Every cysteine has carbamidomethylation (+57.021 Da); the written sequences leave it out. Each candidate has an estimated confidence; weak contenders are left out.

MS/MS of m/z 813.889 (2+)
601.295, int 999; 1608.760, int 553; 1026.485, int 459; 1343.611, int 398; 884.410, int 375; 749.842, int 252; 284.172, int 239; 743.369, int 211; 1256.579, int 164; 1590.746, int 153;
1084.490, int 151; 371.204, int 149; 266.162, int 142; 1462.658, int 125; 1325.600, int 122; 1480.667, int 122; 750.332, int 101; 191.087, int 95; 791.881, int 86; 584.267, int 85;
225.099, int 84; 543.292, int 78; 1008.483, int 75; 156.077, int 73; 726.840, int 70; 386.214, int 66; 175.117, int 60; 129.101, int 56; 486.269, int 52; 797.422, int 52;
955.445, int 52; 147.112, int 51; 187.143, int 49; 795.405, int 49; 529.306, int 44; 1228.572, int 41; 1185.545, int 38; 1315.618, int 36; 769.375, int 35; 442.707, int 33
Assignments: 147.11 (y1), 284.17 (y2), 371.20 (y3), 543.29 (y5), 743.37 (y7), 1026.49 (y10), 486.27 (b4), 601.30 (b5), 769.38 (b7), 884.41 (b8), 442.71 (b8²⁺), 955.45 (b9), 1084.49 (b10), 1185.55 (b11), 1256.58 (b12), 1343.61 (b13), 1480.67 (b14), 129.10 (y1-H2O), 266.16 (y2-H2O), 1008.48 (y10-H2O), 584.27 (b5-NH3), 1325.60 (b13-H2O), 1462.66 (b14-H2O), 187.14 (a2), 1315.62 (a13), 225.10 (internal-SH)
Interpretation: TLRDDPADAETASHK [secure, 99%]
Molecular formula: C66H107N21O27
Share of listed intensity explained: 72%
Bond coverage: 10 of 14
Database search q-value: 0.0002
Source protein: Proline--tRNA ligase (proS1, A0ABY3YXE9)
Species: Streptomyces rimosus
Precursor neutral mass: 1625.763 Da
Order not fixed by the main ion series: T1-D4, P6-A7

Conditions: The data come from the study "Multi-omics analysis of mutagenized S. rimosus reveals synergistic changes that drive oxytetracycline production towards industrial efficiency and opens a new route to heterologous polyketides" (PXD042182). Organism of origin: Streptomyces rimosus subsp. rimosus. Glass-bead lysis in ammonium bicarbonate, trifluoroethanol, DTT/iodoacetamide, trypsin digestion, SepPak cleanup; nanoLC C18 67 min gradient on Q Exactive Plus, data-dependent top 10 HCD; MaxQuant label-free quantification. Proteins were subjected to digestion with trypsin. Fragment m/z values are singly charged equivalents where a charge could be assigned, and as recorded otherwise.